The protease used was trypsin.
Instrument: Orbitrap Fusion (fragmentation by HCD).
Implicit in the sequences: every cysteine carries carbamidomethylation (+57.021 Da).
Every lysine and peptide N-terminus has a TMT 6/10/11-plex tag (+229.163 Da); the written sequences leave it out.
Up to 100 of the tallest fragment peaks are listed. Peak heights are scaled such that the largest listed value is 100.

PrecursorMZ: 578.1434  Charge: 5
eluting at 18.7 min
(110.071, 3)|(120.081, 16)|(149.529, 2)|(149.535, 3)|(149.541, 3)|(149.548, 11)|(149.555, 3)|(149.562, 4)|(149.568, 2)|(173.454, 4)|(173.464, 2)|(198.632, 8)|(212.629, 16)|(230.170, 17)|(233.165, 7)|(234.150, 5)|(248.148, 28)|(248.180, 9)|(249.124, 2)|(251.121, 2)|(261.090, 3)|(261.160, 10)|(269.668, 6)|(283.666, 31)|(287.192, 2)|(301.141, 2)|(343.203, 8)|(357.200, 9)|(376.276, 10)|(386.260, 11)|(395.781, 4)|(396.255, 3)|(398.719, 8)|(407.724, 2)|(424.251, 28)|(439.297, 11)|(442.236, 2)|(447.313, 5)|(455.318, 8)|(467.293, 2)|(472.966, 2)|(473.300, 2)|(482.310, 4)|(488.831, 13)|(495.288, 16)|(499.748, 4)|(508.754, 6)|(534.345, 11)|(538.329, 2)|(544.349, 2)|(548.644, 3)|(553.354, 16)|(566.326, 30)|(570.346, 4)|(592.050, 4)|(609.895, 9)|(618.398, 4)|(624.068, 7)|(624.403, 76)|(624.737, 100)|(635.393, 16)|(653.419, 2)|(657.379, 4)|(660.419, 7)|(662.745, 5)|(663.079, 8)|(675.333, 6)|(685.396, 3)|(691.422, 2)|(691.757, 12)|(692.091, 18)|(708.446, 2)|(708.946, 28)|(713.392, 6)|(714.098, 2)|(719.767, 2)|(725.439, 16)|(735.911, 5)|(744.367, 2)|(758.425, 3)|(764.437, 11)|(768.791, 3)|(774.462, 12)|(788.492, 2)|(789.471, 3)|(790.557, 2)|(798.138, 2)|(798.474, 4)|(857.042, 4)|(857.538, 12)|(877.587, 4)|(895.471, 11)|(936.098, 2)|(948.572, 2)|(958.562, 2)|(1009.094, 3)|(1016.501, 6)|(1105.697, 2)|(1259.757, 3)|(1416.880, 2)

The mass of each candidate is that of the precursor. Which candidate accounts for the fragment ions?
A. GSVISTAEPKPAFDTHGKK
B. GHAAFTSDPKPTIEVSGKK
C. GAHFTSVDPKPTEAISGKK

Option B.

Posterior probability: 99%
Interpreted peaks: 110.071 = H immonium | 120.081 = F immonium | 212.629 = b2++ | 230.170 = tag ion | 248.148 = b3++ | 249.124 = int(FT) | 283.666 = b4++ | 287.192 = b1+ | 357.200 = b5++ | 376.276 = y1+ | 395.781 = y3++ | 396.255 = a2+ | 398.719 = b6-H2O++ | 407.724 = b6++ | 424.251 = b2+ | 439.297 = y4++ | 442.236 = b7-H2O++ | 455.318 = int(PK) | 467.293 = a3+ | 472.966 = y9+++ | 473.300 = y9+++ M+1 | 488.831 = y5++ | 495.288 = b3+ | 499.748 = b8-H2O++ | 508.754 = b8++ | 538.329 = a4+ | 544.349 = y6-H2O++ | 553.354 = y6++ | 566.326 = b4+ | 570.346 = int(DPK) | 592.050 = y10+++ | 609.895 = y7++ | 624.403 = y11+++ | 624.737 = y11+++ M+1 | 653.419 = int(PKPT) | 657.379 = int(SDPK) | 660.419 = y8++ | 662.745 = y12+++ | 663.079 = y12+++ M+1 | 685.396 = a5+ | 691.757 = y13+++ | 692.091 = y13+++ M+1 | 708.946 = y9++ | 713.392 = b5+ | 725.439 = y14+++ | 735.911 = b10++ | 774.462 = y15+++ | 790.557 = y3+ | 798.138 = y16+++ | 798.474 = y16+++ M+1 | 877.587 = y4+ | 936.098 = y11++ | 1016.501 = b8+ | 1105.697 = y6+ | 1416.880 = y9+